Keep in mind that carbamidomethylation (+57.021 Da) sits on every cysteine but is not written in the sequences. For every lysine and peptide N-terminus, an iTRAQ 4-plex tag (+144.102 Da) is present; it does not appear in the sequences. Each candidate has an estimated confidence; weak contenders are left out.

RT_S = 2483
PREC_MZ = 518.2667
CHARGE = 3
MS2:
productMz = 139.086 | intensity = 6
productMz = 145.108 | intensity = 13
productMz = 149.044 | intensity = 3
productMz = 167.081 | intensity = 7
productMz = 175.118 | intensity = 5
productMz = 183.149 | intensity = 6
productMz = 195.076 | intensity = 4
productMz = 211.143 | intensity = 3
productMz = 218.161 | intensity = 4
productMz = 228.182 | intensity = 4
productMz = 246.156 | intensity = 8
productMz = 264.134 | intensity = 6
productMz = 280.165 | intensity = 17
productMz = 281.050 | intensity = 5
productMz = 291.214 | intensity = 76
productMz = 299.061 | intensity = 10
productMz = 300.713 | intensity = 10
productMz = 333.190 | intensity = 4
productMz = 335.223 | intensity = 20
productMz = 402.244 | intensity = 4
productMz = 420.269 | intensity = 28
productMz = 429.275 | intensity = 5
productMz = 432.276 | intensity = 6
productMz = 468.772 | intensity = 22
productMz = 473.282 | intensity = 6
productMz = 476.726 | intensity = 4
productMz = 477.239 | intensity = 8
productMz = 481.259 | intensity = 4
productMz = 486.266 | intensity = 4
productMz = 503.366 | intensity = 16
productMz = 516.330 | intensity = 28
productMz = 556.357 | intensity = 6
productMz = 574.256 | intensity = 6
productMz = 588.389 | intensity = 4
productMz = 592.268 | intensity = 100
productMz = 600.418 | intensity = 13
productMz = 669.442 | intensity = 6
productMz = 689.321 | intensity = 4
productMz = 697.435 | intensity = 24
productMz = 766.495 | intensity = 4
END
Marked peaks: 291.214 y1, 503.366 y3, 600.418 y4, 300.713 y4^2, 246.156 b1, 333.190 b2, 477.239 b4, 592.268 b5, 689.321 b6, 669.442 y5-H3PO4, 335.223 y5-H3PO4^2, 766.495 y6-H3PO4, 432.276 y7-H3PO4^2, 574.256 b5-H2O, 218.161 a1, 183.149 internal-PL-CO, 211.143 internal-PL, 145.108 intact tag
Best match: TSSGDPPS[Phospho]PLVK
Confidence: 0.99
Modified residues: phosphorylation on S8; Theoretical neutral mass: 1551.7789 Da; Error: -0.4 ppm; Intensity explained: 59%; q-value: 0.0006; Organism: Homo sapiens; Order not fixed by the main ion series: S3-G4, P7-S8, L10-V11

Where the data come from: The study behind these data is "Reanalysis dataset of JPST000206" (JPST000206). The biological material was derived from Homo sapiens. Sample conditions: strain: HCT116; material: cells; extract: IMAC phosphopeptide enrichment; itraq mix: metastatic clone (116, 117) and non-metastatic parent clone (114, 115). Peptides were generated by digestion with trypsin. Measured on LTQ Orbitrap Velos.